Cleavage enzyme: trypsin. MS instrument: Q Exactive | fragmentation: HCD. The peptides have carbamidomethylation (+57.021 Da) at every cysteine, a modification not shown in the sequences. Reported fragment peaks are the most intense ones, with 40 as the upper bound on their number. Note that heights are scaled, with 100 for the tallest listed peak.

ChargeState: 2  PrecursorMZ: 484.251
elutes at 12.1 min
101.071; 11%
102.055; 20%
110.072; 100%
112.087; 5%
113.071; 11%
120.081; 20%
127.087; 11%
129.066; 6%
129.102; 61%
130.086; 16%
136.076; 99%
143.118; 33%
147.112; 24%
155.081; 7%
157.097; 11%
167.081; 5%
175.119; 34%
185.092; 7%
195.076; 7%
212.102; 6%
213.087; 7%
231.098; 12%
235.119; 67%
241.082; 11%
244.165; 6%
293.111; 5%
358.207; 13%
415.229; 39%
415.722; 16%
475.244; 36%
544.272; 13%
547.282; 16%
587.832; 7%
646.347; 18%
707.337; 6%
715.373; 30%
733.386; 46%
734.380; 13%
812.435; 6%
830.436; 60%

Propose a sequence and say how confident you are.
HPSVGESVR
Posterior probability: 95%
Other contenders: n/a

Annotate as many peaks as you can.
[(175.119, "y1+ +R"), (547.282, "y5+"), (646.347, "y6+ +V"), (733.386, "y7+ +S"), (830.436, "y8+ +P"), (415.722, "y8++"), (235.119, "b2+ +HP"), (715.373, "y7-H2O+"), (475.244, "precursor-H2O++"), (129.102, "int. VG-CO"), (157.097, "int. VG"), (167.081, "int. PS-H2O"), (185.092, "int. PS"), (102.055, "immonium E"), (110.072, "immonium H"), (112.087, "immonium R-NH3")]

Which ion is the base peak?
The annotation at m/z 110.072 is immonium H, which stands for the immonium ion of histidine.

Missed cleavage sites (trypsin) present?
No missed cleavages.

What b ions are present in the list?
b2.